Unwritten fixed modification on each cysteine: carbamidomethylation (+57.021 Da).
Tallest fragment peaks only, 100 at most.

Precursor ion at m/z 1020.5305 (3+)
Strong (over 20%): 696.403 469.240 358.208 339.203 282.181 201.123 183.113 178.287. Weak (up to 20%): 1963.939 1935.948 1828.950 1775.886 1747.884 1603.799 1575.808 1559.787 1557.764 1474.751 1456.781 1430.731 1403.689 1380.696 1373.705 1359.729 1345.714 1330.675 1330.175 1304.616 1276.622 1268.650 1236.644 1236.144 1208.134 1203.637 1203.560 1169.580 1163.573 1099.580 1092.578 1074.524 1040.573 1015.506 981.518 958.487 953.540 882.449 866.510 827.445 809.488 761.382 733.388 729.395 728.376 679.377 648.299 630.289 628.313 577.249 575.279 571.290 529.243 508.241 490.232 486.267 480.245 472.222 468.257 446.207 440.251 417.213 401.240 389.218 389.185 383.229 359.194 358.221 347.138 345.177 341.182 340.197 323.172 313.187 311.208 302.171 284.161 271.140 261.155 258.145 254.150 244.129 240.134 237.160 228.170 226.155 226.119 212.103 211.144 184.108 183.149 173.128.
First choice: VTVTGMGMVMRPITEPGVYSSGIPLQPNK, probability 99%
Mods: none
Elemental formula: C134H223N35O40S3
Mass error: +1.4 ppm
Bond coverage: 19 of 28
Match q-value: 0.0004
Protein: UDP-3-O-(3-hydroxymyristoyl)glucosamine N-acyltransferase (lpxD, P65323)
Location: 283-311
Taxon: Escherichia coli
Neutral mass: 3058.570 Da
Fragment matches: 261.155 y2 +NK, 358.208 y3 +P, 486.267 y4 +Q, 696.403 y6 +PL, 809.488 y7 +I, 866.510 y8 +G, 953.540 y9 +S, 1040.573 y10 +S, 1203.637 y11 +Y, 1359.729 y13 +GV, 1456.781 y14 +P, 1092.578 y20++, 1236.144 y23++ +GMV, 1330.175 y25++ +GM, 1380.696 y26++ +T, 201.123 b2 +VT, 401.240 b4 +VT, 1163.573 b11, 1373.705 b13 +PI, 1474.751 b14 +T, 1603.799 b15 +E, 244.129 y2-NH3, 340.197 y3-H2O, 341.182 y3-NH3, 468.257 y4-H2O, 469.240 y4-NH3, 679.377 y6-NH3, 183.113 b2-H2O, 282.181 b3-H2O, 383.229 b4-H2O, 440.251 b5-H2O, 571.290 b6-H2O, 628.313 b7-H2O, 173.128 a2, 1345.714 a13, 1575.808 a15, 183.149 internal PI-CO, 184.108 internal PN-CO, 211.144 internal PI, 212.103 internal PN, 226.119 internal QP, 240.134 internal VTG-H2O, 254.150 internal PGV, 258.145 internal VTG, 284.161 internal TVT-H2O, 302.171 internal TVT, 339.203 internal PLQ, 345.177 internal SSGI, 347.138 internal TGMG, 359.194 internal TVTG, 389.185 internal VTGM, 417.213 internal PGVY, 1236.644 y23++ isotope, 1330.675 y25++ isotope

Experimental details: Sample organism: Escherichia coli. Conditions of this sample: run type: fraction series; strain: K12; material: affinity pull-down eluate from cell lysate; genotype: SPA-tagged nusG; treatment: anti-FLAG pull-down, bait NusG; extract: sulfo-SDA crosslinked tryptic peptides, peptide size exclusion fraction; fraction: SEC fraction 06. The digesting enzyme was trypsin. Measured on Orbitrap Fusion Lumos.